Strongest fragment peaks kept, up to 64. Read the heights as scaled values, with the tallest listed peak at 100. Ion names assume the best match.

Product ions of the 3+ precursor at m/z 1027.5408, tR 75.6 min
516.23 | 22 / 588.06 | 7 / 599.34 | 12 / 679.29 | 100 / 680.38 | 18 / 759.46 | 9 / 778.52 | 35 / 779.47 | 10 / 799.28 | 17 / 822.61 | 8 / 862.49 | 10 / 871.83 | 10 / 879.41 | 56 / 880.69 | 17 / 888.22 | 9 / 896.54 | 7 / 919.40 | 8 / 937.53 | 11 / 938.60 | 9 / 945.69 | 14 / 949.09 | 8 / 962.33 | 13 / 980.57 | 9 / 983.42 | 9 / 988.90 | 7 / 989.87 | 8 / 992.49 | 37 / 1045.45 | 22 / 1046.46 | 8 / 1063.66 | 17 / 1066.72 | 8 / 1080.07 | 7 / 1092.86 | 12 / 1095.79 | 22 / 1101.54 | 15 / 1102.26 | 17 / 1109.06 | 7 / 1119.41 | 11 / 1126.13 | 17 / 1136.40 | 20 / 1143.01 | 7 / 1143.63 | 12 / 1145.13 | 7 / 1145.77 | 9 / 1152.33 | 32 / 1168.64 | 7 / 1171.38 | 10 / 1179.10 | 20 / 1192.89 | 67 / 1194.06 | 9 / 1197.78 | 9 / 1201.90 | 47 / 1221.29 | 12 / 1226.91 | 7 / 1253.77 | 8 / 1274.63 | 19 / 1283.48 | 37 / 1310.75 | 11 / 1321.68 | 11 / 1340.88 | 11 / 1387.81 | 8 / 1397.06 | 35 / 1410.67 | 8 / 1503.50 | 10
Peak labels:
ion	m/z
y4	516.23
b10++	599.34
y5	679.29
y5 isotope	680.38
y6	778.52
y6 isotope	779.47
y7	879.41
b16++	880.69
b8-H2O	919.40
b8	937.53
y8	992.49
b19++ or y9-H2O	1045.45
y9 or y19-H2O++	1063.66
b20++	1101.54
b21-H2O++	1143.01
b21++	1152.33
y21++	1179.10
b22++	1201.90
b23++	1283.48
b11	1310.75
y11	1321.68
b25-H2O++	1387.81
b25++	1397.06
Top candidate: DRPQDIIVFIIGGATYEEALTVYNLNR - 0.99
Formula: C139H218N36O43 | Matched intensity: 55% | Bonds covered: 11 of 26 | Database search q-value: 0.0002 | Protein's organism: Mus musculus | Measured neutral mass: 3079.601 Da

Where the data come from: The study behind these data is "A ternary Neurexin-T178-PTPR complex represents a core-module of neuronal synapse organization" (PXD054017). Organisms in this study: Mus musculus and Rattus norvegicus. The digest was prepared with trypsin. The fragmentation method was CID. Low-resolution MS/MS; allow 0.5 m/z on fragment masses.